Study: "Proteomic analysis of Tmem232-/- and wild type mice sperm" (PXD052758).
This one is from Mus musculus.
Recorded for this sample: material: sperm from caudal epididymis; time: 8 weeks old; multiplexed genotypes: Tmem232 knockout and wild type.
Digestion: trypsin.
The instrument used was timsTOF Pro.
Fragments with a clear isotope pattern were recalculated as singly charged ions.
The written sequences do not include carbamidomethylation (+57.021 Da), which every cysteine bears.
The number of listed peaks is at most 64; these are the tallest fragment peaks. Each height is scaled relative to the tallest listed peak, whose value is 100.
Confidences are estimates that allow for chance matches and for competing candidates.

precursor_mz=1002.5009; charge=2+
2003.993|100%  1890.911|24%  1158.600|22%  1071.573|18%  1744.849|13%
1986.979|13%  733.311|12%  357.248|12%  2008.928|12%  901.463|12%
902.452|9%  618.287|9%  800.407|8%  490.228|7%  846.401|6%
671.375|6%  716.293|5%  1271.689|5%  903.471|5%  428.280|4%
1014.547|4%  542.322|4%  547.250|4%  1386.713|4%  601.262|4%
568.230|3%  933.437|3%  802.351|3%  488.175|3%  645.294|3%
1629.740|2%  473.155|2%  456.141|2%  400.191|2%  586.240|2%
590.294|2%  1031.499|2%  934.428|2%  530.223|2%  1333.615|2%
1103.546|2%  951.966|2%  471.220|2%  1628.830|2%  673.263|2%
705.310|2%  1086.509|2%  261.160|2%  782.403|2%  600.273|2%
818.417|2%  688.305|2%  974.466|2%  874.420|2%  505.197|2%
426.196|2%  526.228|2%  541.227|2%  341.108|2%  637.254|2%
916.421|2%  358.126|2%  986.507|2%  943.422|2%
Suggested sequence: IFN[Deamidated]NGADLSGITEENAPLK, 0.55 or IFNN[Deamidated]GADLSGITEENAPLK, 0.40
Measured neutral mass: 2002.987 Da
Fragment matches for the leading candidate:
y_3 +PLK 357.248
y_4 +A 428.280
y_5 +N 542.322
y_6 +E 671.375
y_7 +E 800.407
y_8 +T 901.463
y_9 +I 1014.547
y_10 +G 1071.573
y_11 +S 1158.600
y_12 +L 1271.689
y_13 +D 1386.713
y_16 +NGA 1628.830
y_18 +FN[Deamidated] 1890.911
b_2 +IF 261.160
b_4 +N[Deamidated]N 490.228
b_5 +G 547.250
b_6 +A 618.287
b_7 +D 733.311
b_8 +L 846.401
b_9 +S 933.437
b_11 +GI 1103.546
b_13 +TE 1333.615
y_7-18 782.403
b_5-17 530.223
b_6-18 600.273
b_6-17 601.262
b_7-17 716.293
b_9-17 916.421
b_11-17 1086.509
b_16-18 1629.740
a_6 590.294
precursor 2003.993